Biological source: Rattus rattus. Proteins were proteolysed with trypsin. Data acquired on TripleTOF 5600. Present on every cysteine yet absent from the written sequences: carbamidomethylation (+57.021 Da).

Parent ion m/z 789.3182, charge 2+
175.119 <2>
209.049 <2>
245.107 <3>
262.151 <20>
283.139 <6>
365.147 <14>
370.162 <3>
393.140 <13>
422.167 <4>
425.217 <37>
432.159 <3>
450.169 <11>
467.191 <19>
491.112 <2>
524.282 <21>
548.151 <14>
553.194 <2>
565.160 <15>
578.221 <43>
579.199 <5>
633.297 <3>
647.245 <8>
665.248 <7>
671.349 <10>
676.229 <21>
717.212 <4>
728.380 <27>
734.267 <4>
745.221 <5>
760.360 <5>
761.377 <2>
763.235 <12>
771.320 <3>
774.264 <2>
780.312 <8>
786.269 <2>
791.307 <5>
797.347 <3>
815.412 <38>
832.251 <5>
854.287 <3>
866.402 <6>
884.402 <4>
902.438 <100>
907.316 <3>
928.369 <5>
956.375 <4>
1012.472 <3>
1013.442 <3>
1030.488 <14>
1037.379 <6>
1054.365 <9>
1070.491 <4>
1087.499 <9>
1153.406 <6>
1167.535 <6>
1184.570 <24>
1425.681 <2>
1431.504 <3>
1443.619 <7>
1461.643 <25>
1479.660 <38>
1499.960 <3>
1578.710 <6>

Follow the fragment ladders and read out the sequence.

Precursor record: m/z 789.3182 | charge 2+ | neutral mass 1576.622 Da.

y ladder (C-terminus first), start = water + proton (19.018):
y1 175.119: +156.101 = R
y2 262.151: +87.032 = S
y3 425.217: +163.066 = Y
y4 524.282: +99.065 = V
y5 671.349: +147.067 = F
y6 728.380: +57.031 = G
y7 815.412: +87.032 = S
y8 902.438: +87.026 = S
y9 1030.488: +128.050 = Q
y10 1087.499: +57.011 = G
y11 1184.570: +97.071 = P
End of the y ladder to MH+: 393.06 = a gap, left open

b series read N-terminus first; origin at a proton (1.007):
b 491.112: +490.105 = a gap, left open
b 763.235: +272.123 = a gap, left open
b 1054.365: +291.130 = a gap that could be Q + Y

That gives [393.06 Da]PGQSSGFVYSR; these steps do not settle the rest.

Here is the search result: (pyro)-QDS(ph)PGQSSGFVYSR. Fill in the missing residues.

(pyro)-QDS(ph) accounts for the 393.06 gap (calc. 393.057).
Peptide mass: 1576.620 Da (calculated).

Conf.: 0.99
Marked peaks: 175.119: y1, 262.151: y2, 283.139: internal PGQ, 393.140: b4-H3PO4, 425.217: y3, 450.169: b5-H3PO4, 491.112: b4, 524.282: y4, 578.221: b6-H3PO4, 665.248: b7-H3PO4, 671.349: y5, 728.380: y6, 745.221: b7-H2O, 763.235: b7, 780.312: prec-H2O++, 815.412: y7, 832.251: b8-H2O, 902.438: y8, 956.375: b10-H3PO4, 1012.472: y9-H2O, 1030.488: y9, 1054.365: b10, 1070.491: y10-NH3, 1087.499: y10, 1153.406: b11, 1167.535: y11-NH3, 1184.570: y11